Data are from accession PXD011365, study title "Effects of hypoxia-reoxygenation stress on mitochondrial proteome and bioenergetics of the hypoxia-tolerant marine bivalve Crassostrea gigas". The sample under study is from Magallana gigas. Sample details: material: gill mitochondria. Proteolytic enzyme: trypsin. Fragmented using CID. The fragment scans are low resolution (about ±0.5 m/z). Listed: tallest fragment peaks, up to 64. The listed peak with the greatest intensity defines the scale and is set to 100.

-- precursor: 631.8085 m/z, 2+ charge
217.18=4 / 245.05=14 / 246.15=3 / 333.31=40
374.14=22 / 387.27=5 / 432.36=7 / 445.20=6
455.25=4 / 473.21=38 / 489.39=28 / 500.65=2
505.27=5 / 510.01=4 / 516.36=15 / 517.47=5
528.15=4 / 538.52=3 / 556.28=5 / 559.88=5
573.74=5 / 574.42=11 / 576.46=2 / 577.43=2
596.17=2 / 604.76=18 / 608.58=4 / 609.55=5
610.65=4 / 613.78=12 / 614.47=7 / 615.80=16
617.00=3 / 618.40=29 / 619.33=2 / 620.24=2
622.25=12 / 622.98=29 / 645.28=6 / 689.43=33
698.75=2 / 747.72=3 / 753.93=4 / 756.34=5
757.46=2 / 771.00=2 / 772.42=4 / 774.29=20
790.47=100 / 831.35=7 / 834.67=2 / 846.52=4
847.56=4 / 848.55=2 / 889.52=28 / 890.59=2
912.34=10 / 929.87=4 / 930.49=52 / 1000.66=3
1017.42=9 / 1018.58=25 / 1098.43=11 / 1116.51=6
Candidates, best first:
1. DEEVTAEGVSVK, probability 99%
PTMs: none | Chemical formula: C52H87N13O23 | Theoretical neutral mass: 1261.6038 Da | Precursor mass error: -1.1 ppm | Share of listed intensity explained: 74% | Neutral mass: 1261.602 Da
Peak assignments: a2 at 217.18, b2 at 245.05, y3 at 333.31, b3 at 374.14, y4 at 432.36, b4-18 at 455.25, b4 at 473.21, y5 at 489.39, b5-18 at 556.28, y11^2 or b5 at 574.42, y6 at 618.40, y6+i at 619.33, prec-18^2 at 622.98, b6 at 645.28, y7 at 689.43, b7-18 at 756.34, b7-18+i at 757.46, y8-18 at 772.42, b7 at 774.29, y8 at 790.47, b8 at 831.35, y9 at 889.52, y9+i at 890.59, b9-18 at 912.34, b9 at 930.49, y10-18 at 1000.66, b10 at 1017.42, y10 at 1018.58, b11 at 1116.51